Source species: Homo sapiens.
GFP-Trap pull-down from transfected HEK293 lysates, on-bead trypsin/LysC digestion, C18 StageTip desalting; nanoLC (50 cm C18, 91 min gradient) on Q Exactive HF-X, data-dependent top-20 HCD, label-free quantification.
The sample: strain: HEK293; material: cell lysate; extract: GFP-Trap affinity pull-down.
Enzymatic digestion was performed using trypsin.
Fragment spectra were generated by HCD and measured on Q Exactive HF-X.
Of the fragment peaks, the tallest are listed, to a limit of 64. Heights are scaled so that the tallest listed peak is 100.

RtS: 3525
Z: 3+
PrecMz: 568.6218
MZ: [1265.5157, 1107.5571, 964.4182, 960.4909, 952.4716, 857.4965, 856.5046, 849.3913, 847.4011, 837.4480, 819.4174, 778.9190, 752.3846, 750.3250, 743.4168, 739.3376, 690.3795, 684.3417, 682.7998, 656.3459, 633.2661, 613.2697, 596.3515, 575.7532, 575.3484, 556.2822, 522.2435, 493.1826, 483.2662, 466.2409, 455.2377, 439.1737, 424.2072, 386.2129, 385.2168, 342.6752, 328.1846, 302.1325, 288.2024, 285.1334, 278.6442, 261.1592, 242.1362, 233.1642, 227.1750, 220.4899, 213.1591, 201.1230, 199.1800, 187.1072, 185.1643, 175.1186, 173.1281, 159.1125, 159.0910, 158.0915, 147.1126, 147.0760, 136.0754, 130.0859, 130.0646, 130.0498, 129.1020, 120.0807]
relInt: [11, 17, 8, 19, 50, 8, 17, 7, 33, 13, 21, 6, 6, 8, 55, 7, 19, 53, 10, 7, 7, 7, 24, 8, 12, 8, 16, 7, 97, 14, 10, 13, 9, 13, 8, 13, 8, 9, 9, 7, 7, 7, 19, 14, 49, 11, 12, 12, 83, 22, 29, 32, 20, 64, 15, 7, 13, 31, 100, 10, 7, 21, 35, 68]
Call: ILIVDWDVHHGNGTQ (prob. 99%)
PTMs: none
Elemental formula: C76H114N22O23
Mass error: +0.5 ppm
Bond coverage: 9 of 14
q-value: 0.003
Neutral mass: 1702.844 Da
Order not shown by the fragments: H10-T14
Fragment assignments:
130.05 → y(1)-17
147.08 → y(1)
159.09 → Imm-W
199.18 → a(2)
227.18 → b(2)
328.18 → int. IVD
575.75 → y(10)(2+)
613.27 → y(6)
633.27 → y(11)(2+)
682.80 → y(12)(2+)
739.34 → y(13)(2+)
750.33 → y(7)
837.45 → b(7)-18
849.39 → y(8)
964.42 → y(9)
1265.52 → y(11)